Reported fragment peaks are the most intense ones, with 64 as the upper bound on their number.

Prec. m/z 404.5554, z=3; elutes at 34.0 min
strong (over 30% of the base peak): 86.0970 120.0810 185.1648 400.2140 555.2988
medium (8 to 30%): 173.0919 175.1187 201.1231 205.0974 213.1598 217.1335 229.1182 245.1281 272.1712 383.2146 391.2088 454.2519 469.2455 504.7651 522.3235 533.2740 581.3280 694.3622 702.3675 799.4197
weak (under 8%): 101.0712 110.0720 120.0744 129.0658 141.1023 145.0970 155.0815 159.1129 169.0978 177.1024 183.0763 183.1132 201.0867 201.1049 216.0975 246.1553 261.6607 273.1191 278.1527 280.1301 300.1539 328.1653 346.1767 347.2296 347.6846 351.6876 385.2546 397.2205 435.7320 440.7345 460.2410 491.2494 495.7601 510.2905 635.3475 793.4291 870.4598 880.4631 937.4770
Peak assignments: 175.1187 = y1, 246.1553 = y2, 383.2146 = y3, 454.2519 = y4, 555.2988 = y5, 278.1527 = y5²⁺, 702.3675 = y6, 351.6876 = y6²⁺, 799.4197 = y7, 400.2140 = y7²⁺, 870.4598 = y8, 435.7320 = y8²⁺, 213.1598 = b2, 510.2905 = b5, 391.2088 = y7-H2O²⁺, 491.2494 = y9-H2O²⁺, 185.1648 = a2, 141.1023 = internal AP-CO, 145.0970 = internal TA-CO, 155.0815 = internal TA-H2O, 169.0978 = internal AP, 173.0919 = internal TA, 183.0763 = internal EA-H2O, 201.0867 = internal EA, 201.1231 = internal VE-CO, 217.1335 = internal PF-CO, 229.1182 = internal VE, 245.1281 = internal PF, 300.1539 = internal VEA, 328.1653 = internal PFT-H2O, 346.1767 = internal PFT, 86.0970 = immonium L/I, 110.0720 = immonium H, 120.0810 = immonium F
Top candidate: LVEAPFTAHAR 0.99
Mods: none
Elemental formula: C55H86N16O15
Theoretical neutral mass: 1210.6459 Da
Error: -1.2 ppm
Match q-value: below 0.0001
Taxon: Paracoccus denitrificans
Precursor neutral mass: 1210.644 Da
Looks chimeric with: FGAGSVGDHLPR/3 at m/z 404.88, with 205.0974 = b2, 272.1712 = y2, 385.2546 = y3, 694.3622 = y6, 793.4291 = y7, 880.4631 = y8

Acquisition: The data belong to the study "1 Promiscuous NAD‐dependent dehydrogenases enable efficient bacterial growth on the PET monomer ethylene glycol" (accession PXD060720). Sampled organism(s): Paracoccus denitrificans SD1. Sample details: material: cells. The digest was prepared with trypsin. Acquisition: HCD on Orbitrap Exploris 480.